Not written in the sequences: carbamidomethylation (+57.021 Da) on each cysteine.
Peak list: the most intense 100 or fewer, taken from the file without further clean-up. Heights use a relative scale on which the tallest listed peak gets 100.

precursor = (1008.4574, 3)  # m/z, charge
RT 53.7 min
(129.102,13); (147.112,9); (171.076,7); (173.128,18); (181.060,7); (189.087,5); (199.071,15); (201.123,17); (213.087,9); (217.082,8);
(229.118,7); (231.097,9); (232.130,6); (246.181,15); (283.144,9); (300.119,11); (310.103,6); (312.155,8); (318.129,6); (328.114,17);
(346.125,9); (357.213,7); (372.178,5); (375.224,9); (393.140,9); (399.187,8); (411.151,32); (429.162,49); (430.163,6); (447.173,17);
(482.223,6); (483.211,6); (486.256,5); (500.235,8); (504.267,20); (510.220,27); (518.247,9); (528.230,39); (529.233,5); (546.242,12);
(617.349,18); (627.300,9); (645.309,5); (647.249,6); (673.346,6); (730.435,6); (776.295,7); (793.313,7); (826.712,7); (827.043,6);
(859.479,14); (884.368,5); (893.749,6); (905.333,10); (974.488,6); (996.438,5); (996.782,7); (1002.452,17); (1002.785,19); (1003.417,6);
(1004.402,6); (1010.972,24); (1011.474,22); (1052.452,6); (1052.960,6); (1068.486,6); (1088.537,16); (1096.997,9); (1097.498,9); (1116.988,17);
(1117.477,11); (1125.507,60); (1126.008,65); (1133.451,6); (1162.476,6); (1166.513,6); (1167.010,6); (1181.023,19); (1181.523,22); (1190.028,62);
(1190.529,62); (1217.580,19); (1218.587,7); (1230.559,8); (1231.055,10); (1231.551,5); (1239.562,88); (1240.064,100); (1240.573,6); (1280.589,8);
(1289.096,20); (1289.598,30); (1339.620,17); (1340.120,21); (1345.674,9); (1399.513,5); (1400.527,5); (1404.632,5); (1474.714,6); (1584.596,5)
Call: ESETVVEGGDCKEEEKENDEIIEEVK
Assignment confidence: 0.99
Calculated mass: 3022.3449 Da
Share of listed intensity explained: 80%
Bond coverage: 20 of 25
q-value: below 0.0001
Taxon: Pisum sativum
Order taken from the database: E1-S2, C11-E14, N18-D19
Peak identities: y1-H2O (129.102), y1 (147.112), internal-TV-CO (173.128), a2 (189.087), b2-H2O (199.071), internal-TV (201.123), internal-ET-H2O (213.087), b2 (217.082), internal-VE (229.118), internal-ET (231.097), y2 (246.181), a3 (318.129), b3-H2O (328.114), b3 (346.125), y3-H2O (357.213), internal-IEE (372.178), y3 (375.224), b4-H2O (429.162), b4-H2O isotope (430.163), b4 (447.173), y4-H2O (486.256), y4 (504.267), a5 (518.247), b5-H2O (528.230), b5-H2O isotope (529.233), b5 (546.242), y5 (617.349), b6-H2O (627.300), b6 (645.309), y11^2 (673.346), y6 (730.435), y7 (859.479), p-H2O^3 (1002.452), p-H2O^3 isotope (1002.785), b10 (1003.417), y16^2 (1010.972), y16^2 isotope (1011.474), y17^2 (1068.486), y9 (1088.537), y18^2 (1096.997), y18^2 isotope (1097.498), y19-NH3^2 (1116.988), y19^2 (1125.507), y19^2 isotope (1126.008), y20-H2O^2 (1181.023), y20-H2O^2 isotope (1181.523), y20^2 (1190.028), y20^2 isotope (1190.529), y10 (1217.580), y10 isotope (1218.587), y21-H2O^2 (1230.559), y21-H2O^2 isotope (1231.055), y21-H2O^2 2nd isotope (1231.551), y21^2 (1239.562), y21^2 isotope (1240.064), y21^2 2nd isotope (1240.573), y22-NH3^2 (1280.589), y22^2 (1289.096), y22^2 isotope (1289.598), y23^2 (1339.620), y23^2 isotope (1340.120), y11 (1345.674), y12 (1474.714)

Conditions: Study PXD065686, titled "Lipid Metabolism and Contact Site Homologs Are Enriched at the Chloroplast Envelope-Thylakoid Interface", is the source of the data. Species: Lathyrus oleraceus. The sample: material: chloroplast membrane fraction; extract: sucrose gradient membrane fraction, in-gel tryptic digest. Digested with trypsin. Measured on Orbitrap Eclipse.